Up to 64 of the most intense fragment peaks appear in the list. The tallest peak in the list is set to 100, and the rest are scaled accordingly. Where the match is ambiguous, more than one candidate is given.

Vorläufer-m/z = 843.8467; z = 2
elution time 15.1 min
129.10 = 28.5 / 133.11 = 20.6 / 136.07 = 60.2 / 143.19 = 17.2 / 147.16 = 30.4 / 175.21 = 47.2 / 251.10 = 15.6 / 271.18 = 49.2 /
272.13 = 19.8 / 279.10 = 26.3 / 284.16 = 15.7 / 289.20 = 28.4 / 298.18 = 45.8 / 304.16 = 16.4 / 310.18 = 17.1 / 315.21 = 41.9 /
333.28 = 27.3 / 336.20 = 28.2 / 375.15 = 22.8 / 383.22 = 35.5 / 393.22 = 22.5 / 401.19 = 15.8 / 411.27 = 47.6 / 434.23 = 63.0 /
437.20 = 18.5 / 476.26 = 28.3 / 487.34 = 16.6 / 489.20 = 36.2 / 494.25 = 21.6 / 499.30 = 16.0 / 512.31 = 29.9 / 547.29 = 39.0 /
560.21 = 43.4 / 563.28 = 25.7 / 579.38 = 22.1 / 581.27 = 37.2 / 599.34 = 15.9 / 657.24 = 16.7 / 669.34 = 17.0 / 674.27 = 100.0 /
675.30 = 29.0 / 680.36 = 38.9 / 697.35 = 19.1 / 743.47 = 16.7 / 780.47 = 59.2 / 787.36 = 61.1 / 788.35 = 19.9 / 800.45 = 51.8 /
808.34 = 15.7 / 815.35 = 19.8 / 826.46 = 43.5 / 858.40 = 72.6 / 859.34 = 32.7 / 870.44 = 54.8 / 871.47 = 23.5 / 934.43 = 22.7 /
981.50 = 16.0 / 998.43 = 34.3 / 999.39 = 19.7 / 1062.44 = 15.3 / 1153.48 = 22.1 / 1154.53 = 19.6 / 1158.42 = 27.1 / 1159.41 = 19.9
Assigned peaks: 175.21 (y1+ +R), 304.16 (y2+ +E), 375.15 (y3+ +A), 489.20 (y4+ +N), 560.21 (y5+ +A), 674.27 (y6+ +N), 787.36 (y7+ +I), 934.43 (y8+ +M[Oxidation]), 1062.44 (y9+ +Q), 279.10 (b2+ +YD), 336.20 (b3+ +G), 657.24 (y6-NH3+), 251.10 (a2+), 437.20 (a4+), 675.30 (y6+ iso1), 788.35 (y7+ iso1)
Peptide: YDGEC[Carbamidomethyl]QM[Oxidation]INANAER
Estimated probability: 99%
Precursor mass error: +0.9 ppm | Share of listed intensity explained: 26% | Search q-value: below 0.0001 | Precursor neutral mass: 1685.679 Da | Stretches of unproven order: Y1-D2, E4-C5

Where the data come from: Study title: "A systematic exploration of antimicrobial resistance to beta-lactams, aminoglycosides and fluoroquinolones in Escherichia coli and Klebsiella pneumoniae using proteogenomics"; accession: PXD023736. The biological source of the sample is Escherichia coli. The sample: material: cell pellet; medium: Mueller-Hinton II broth; time: overnight culture. The enzyme used for digestion was trypsin. Setup: Orbitrap Fusion Lumos, HCD. Low-resolution MS/MS; allow 0.5 m/z on fragment masses.